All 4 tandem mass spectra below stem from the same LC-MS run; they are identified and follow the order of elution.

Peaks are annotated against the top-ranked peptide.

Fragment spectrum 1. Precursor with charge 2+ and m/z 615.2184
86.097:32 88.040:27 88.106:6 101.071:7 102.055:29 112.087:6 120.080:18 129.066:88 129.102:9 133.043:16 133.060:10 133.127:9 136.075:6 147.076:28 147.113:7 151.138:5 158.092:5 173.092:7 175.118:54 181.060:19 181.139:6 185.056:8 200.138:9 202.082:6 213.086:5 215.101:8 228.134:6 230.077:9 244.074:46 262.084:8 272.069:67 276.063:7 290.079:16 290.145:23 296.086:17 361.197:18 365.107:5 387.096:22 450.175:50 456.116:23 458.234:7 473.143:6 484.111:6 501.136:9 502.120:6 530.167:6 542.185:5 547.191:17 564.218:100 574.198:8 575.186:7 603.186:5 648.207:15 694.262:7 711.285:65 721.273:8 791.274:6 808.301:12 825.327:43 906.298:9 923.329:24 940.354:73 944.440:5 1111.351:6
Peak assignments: 175.118: y1 | 290.145: y2 | 450.175: y3 | 564.218: y4 | 711.285: y5 | 825.327: y6 | 940.354: y7 | 290.079: b2 | 158.092: y1-NH3 | 547.191: y4-NH3 | 694.262: y5-NH3 | 808.301: y6-NH3 | 923.329: y7-NH3 | 542.185: y8-NH3(2+) | 272.069: b2-H2O | 387.096: b3-H2O | 501.136: b4-H2O | 502.120: b4-NH3 | 648.207: b5-H2O | 102.055: a1 | 262.084: a2 | 202.082: internal DN-CO | 230.077: internal DN | 276.063: internal C[Carbamidomethyl]D | 88.040: immonium D | 112.087: immonium R-NH3 | 120.080: immonium F | 133.043: immonium C(cam)
Best candidate: EC[Carbamidomethyl]DNFNC[Carbamidomethyl]DR (high, 99%)

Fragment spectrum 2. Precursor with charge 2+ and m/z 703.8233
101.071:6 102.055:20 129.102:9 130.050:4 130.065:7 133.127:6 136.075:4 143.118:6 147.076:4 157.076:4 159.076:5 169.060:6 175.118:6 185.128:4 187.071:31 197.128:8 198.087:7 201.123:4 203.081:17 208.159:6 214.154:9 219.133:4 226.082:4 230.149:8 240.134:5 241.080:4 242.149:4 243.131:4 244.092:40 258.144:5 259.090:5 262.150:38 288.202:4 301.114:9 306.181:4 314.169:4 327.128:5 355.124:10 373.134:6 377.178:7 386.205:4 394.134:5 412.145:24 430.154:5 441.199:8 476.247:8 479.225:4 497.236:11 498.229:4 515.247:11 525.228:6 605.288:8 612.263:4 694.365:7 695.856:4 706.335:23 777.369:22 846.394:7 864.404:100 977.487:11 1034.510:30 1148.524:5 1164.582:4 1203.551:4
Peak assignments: 175.118: y1 | 262.150: y2 | 377.178: y3 | 476.247: y4 | 605.288: y5 | 706.335: y6 | 777.369: y7 | 864.404: y8 | 977.487: y9 | 1034.510: y10 | 187.071: b2 | 244.092: b3 | 373.134: b4 | 430.154: b5 | 846.394: y8-H2O | 1203.551: y12-NH3 | 169.060: b2-H2O | 226.082: b3-H2O | 355.124: b4-H2O | 412.145: b5-H2O | 525.228: b6-H2O | 612.263: b7-H2O | 102.055: a1 | 159.076: a2 | 201.123: internal IS | 240.134: internal GIS-H2O | 258.144: internal GIS | 301.114: internal GGEG
Best candidate: EGGEGISATEVDSR (high, 99%)

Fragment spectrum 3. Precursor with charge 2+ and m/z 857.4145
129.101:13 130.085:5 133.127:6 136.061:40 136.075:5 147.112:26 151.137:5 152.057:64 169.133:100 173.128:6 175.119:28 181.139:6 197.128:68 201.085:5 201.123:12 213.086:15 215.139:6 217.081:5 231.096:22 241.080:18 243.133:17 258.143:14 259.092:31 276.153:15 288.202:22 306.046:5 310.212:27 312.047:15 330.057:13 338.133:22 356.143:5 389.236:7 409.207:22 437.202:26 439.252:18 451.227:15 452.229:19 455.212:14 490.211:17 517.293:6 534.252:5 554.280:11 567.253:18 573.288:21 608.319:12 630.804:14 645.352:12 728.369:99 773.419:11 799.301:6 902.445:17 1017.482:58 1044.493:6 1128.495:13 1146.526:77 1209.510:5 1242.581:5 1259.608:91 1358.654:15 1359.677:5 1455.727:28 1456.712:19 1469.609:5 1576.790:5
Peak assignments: 147.112: y1 | 276.153: y2 | 389.236: y3 | 517.293: y4 | 645.352: y5 | 773.419: y6 | 902.445: y7 | 1017.482: y8 | 1146.526: y9 | 1259.608: y10 | 1358.654: y11 | 1455.727: y12 | 728.369: y12(2+) | 259.092: b2 | 356.143: b3 | 455.212: b4 | 129.101: y1-H2O | 130.085: y1-NH3 | 258.143: y2-H2O | 1128.495: y9-H2O | 1242.581: y10-NH3 | 241.080: b2-H2O | 338.133: b3-H2O | 437.202: b4-H2O | 231.096: a2 | 169.133: internal PV-CO | 197.128: internal PV | 215.139: internal LE-CO | 243.133: internal LE | 310.212: internal PVL | 439.252: internal EPVL | 554.280: internal PVLED
Best candidate: EEPVLEDEQQQLEK (high, 99%)

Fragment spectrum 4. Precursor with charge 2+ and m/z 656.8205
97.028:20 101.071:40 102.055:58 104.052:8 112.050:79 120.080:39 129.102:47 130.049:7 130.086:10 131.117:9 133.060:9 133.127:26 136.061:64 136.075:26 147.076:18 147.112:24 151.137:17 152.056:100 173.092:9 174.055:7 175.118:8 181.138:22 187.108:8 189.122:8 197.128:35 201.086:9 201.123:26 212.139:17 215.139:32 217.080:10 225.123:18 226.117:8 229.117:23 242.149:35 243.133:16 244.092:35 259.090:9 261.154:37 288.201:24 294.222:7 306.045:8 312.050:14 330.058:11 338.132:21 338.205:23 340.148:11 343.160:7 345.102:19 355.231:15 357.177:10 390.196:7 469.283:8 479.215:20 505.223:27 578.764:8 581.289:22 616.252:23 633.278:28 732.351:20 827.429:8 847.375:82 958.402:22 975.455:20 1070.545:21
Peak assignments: 147.112: y1 | 261.154: y2 | 390.196: y3 | 505.223: y4 | 633.278: y5 | 732.351: y6 | 847.375: y7 | 225.123: b2 | 338.205: b3 | 581.289: b5 | 129.102: y1-H2O | 130.086: y1-NH3 | 616.252: y5-NH3 | 958.402: y8-NH3 | 479.215: y8-H2O(2+) | 197.128: a2 | 343.160: internal QDV | 355.231: internal LLQ | 357.177: internal LQD | 101.071: immonium Q | 102.055: immonium E
Best candidate: [Gln->pyro-Glu]-QLLQDVQDENK (high, 99%)

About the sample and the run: Sample organism: Homo sapiens. Recorded for this sample: strain: HCA2-hTert; material: primary fibroblasts; genotype: ATG5 knockout; treatment: heavy SILAC labeling (13C6 Arg, 13C6 Lys); time: 4 days of labeling; medium: SILAC MEM with 15% dialyzed FBS; setting: confluent quiescent culture; fraction: 1. Ions fragmented via HCD.